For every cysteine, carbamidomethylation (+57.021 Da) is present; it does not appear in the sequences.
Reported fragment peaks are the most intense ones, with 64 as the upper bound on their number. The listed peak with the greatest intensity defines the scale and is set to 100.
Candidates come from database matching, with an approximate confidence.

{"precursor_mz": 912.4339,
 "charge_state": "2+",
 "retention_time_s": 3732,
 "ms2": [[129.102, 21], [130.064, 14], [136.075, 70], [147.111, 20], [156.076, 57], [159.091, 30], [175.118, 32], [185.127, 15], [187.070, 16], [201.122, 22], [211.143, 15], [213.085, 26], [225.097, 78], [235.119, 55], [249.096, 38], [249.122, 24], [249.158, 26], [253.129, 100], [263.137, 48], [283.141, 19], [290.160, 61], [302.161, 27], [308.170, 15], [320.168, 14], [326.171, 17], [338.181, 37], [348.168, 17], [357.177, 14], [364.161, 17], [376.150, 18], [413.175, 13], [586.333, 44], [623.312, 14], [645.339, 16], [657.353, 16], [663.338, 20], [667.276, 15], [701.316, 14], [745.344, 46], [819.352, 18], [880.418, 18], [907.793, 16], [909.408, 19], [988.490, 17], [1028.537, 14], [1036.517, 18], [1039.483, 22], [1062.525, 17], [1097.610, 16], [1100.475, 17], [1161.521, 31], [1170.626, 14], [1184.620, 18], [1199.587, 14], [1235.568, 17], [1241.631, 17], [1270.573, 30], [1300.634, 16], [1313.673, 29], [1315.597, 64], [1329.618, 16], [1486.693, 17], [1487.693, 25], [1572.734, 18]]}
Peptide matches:
1) HSLPDLPYDYGALEPH [90%]
Mods: none | Formula: C84H118N20O26 | Calculated monoisotopic mass: 1822.8526 Da | Share of listed intensity explained: 37% | Protein: Superoxide dismutase [Mn], mitochondrial (SOD2, P04179) | Species: Homo sapiens | Peptide ends: one end was not made by the enzyme
Peaks accounted for: {"immonium Y": 136.075, "y1": 156.076, "b2": 225.097, "y2-H2O": 235.119, "y2": 253.129, "b3-H2O": 320.168, "int(LPD)": 326.171, "b3": 338.181, "y3-H2O": 364.161, "int(PYD)": 376.150, "y6": 623.312, "b6-H2O": 645.339, "b6": 663.338, "int(PDLPYD)": 701.316, "y10": 1161.521, "b12": 1329.618, "y13": 1486.693, "y13 iso1": 1487.693}

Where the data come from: The sample originates from Homo sapiens. Experimental condition: material: saliva. Proteins were subjected to digestion with trypsin. Setup: Q Exactive, HCD.